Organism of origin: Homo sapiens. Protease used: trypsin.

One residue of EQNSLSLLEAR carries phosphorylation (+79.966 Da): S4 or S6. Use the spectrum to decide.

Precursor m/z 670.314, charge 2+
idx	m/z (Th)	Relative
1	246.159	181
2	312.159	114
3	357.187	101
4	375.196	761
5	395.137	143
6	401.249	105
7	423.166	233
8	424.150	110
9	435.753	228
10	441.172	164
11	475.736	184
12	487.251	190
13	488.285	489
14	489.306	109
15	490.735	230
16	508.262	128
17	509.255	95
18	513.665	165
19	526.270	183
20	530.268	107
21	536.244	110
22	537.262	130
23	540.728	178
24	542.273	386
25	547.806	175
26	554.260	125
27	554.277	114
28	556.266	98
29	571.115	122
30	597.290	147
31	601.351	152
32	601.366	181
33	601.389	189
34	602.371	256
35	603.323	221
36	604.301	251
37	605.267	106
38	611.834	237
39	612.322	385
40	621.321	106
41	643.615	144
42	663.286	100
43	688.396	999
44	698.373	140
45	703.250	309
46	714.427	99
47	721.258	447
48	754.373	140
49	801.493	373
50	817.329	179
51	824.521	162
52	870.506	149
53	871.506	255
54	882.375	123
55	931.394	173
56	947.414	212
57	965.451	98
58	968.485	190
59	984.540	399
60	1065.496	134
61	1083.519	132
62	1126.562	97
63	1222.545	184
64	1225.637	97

The signal assigned to y7^2 at 401.249, y6 at 688.396 and y7 at 801.493 is compatible with S4 and not with S6. Assigned site S4: EQNS[+79.9663]LSLLEAR.

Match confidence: near certain
Annotated peaks:
y2 246.159
y3 375.196
y4 488.285
y5 601.366
y6 688.396
y7 801.493
y7^2 401.249
y8 968.485
b8 965.451
y3-18 357.187
y8-98 870.506
y8-98^2 435.753
y8-18^2 475.736
y9-98 984.540
y9-17 1065.496
y10-17^2 597.290
b4-98 441.172
b5-98 554.260
b6-18 721.258
b7-98 754.373
b8-18 947.414
precursor-98^2 621.321
int. NS[+79.9663]L 395.137